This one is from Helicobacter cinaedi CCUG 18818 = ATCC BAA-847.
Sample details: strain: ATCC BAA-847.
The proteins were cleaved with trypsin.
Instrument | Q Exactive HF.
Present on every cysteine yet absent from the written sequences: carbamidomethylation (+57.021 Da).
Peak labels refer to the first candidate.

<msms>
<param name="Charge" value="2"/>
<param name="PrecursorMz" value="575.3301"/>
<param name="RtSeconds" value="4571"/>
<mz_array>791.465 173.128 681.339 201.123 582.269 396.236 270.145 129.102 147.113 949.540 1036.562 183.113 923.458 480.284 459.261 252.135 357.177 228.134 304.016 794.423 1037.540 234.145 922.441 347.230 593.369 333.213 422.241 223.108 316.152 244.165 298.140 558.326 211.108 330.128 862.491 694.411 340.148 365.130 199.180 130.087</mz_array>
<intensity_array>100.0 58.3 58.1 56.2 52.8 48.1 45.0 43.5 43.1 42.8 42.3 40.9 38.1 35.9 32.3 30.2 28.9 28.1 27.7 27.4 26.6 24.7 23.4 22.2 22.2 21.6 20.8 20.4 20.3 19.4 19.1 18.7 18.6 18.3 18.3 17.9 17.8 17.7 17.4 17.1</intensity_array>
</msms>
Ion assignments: 147.113 = y1; 234.145 = y2; 333.213 = y3; 480.284 = y4; 593.369 = y5; 694.411 = y6; 791.465 = y7; 396.236 = y7(2+); 862.491 = y8; 949.540 = y9; 1036.562 = y10; 201.123 = b2; 129.102 = y1-H2O; 130.087 = y1-NH3; 183.113 = b2-H2O; 270.145 = b3-H2O; 173.128 = a2; 459.261 = int(PTLF); 558.326 = int(PTLFV)
Candidate: ISSAPTLFVSK
Chance of being right: 0.99
Modified residues: none
Monoisotopic mass: 1148.6441 Da
Bonds covered: 10 of 10
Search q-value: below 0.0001
Likely co-fragmented peptide: LNELVCGFAK, 2+, precursor 575.80. Ions: 228.134 = b2; 357.177 = b3; 422.241 = y4; 582.269 = y5; 681.339 = y6; 794.423 = y7